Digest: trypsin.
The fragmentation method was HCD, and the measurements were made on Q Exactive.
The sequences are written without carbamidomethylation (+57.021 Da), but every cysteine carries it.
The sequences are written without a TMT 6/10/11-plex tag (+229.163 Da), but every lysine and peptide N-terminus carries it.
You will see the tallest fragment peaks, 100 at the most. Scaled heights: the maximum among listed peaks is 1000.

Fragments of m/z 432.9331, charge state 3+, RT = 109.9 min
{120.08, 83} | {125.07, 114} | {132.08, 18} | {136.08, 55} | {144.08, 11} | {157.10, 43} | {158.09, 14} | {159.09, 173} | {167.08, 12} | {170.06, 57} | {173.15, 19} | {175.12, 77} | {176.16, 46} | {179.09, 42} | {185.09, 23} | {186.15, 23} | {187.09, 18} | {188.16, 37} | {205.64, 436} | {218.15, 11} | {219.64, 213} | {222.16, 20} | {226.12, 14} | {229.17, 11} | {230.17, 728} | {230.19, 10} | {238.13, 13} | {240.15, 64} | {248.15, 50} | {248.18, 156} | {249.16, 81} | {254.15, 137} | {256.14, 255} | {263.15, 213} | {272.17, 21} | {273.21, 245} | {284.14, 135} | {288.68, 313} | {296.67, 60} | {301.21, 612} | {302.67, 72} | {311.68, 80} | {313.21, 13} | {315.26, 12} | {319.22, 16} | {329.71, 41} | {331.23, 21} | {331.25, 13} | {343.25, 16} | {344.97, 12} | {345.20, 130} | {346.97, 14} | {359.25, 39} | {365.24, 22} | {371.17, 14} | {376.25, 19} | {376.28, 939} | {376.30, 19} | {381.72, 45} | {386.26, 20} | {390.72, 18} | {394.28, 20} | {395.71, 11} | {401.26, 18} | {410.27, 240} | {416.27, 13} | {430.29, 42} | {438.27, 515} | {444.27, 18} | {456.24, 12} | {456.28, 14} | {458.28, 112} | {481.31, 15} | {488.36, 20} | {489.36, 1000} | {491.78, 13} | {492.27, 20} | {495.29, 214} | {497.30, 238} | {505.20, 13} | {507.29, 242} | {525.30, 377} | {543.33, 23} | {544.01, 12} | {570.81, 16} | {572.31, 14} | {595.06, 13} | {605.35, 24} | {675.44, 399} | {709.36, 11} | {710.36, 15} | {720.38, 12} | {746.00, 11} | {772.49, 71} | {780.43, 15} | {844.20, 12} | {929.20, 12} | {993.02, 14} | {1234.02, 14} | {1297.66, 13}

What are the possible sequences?
AHSPWLK
Reliability: very high

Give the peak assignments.
376.28 -> y1, 489.36 -> y2, 675.44 -> y3, 772.49 -> y4, 301.21 -> b1, 438.27 -> b2, 219.64 -> b2 2+, 525.30 -> b3, 263.15 -> b3 2+, 311.68 -> b4 2+, 359.25 -> y1-NH3, 329.71 -> y3-NH3 2+, 507.29 -> b3-H2O, 254.15 -> b3-H2O 2+, 302.67 -> b4-H2O 2+, 395.71 -> b5-H2O 2+, 273.21 -> a1, 410.27 -> a2, 497.30 -> a3, 157.10 -> int(SP-CO), 167.08 -> int(SP-H2O), 185.09 -> int(SP), 256.14 -> int(PW-CO), 284.14 -> int(PW), 371.17 -> int(SPW), 159.09 -> W immonium, 230.17 -> cleaved tag